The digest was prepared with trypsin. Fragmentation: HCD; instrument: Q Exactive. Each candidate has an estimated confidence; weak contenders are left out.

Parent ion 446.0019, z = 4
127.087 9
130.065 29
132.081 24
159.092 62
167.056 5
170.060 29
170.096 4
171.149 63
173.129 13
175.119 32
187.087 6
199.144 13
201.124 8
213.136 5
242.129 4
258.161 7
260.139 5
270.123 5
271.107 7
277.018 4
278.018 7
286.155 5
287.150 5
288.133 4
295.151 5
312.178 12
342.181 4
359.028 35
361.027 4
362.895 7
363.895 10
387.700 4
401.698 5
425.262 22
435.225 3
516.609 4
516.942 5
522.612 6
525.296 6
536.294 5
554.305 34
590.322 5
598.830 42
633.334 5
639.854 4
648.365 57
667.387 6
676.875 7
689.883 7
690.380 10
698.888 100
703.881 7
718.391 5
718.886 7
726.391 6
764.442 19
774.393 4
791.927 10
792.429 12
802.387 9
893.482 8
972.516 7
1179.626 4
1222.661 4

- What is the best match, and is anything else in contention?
  VVWTVFREPIQ[+0.9840]LHR (secure)

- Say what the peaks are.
    159.092 Imm-W
  171.149 a2+
  173.129 int TV-CO
  175.119 y1+
  199.144 b2+
  201.124 int TV
  213.136 y3++
  258.161 int VW-CO
  260.139 int WT-CO
  270.123 int WT-H2O
  286.155 int VW
  288.133 int WT
  295.151 y2-NH3+
  312.178 y2+
  425.262 y3+
  525.296 y8++
  536.294 b13+++
  554.305 y4+
  590.322 y9-NH3++
  598.830 y9++
  639.854 y10-NH3++
  648.365 y10++
  667.387 y5+
  689.883 y11-H2O++
  690.380 y11-NH3++
  698.888 y11++
  764.442 y6+
  791.927 y12++
  792.429 y12++ isotope
  893.482 y7+
  1179.626 y9-NH3+

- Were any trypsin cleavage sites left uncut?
  Number missed: 1, directly after R7.

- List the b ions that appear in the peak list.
  b2 and b13.